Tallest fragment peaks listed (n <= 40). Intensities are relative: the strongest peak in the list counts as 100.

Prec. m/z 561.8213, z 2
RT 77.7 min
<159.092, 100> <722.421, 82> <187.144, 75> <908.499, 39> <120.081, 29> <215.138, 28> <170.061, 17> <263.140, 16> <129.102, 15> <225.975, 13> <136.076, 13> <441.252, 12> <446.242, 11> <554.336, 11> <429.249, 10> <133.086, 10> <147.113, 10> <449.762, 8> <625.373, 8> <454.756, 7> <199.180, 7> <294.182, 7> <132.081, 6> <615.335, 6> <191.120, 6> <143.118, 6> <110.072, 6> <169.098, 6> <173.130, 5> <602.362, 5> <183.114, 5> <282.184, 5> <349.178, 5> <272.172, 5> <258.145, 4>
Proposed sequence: TLWPALFFK (0.99)
Formula: C59H83N11O11
Protein match: Dehydrogenase/reductase SDR family member 7B (dhrs7b, A0A2U9CS04)
Location: 288-296
Species: Scophthalmus maximus
Neutral mass: 1121.628 Da
Order not fixed by the main ion series: T1-L2
Fragment ions: immonium W = 159.092; y6 = 722.421; a2 = 187.144; y7 = 908.499; immonium F = 120.081; b2 = 215.138; y1-H2O = 129.102; y3 = 441.252; y7-NH3++ = 446.242; y4 = 554.336; PALF internal = 429.249; y1 = 147.113; y5 = 625.373; y7++ = 454.756; y2 = 294.182; PA internal = 169.098; PAL internal = 282.184

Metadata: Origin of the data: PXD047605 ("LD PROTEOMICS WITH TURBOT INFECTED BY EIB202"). Sample: Scophthalmus maximus. Recorded for this sample: material: liver lipid droplets; time: 48 hours post-injection; treatment: PBS injection (control). The proteins underwent trypsin digestion. Acquisition details: instrument Q Exactive HF, fragmentation HCD.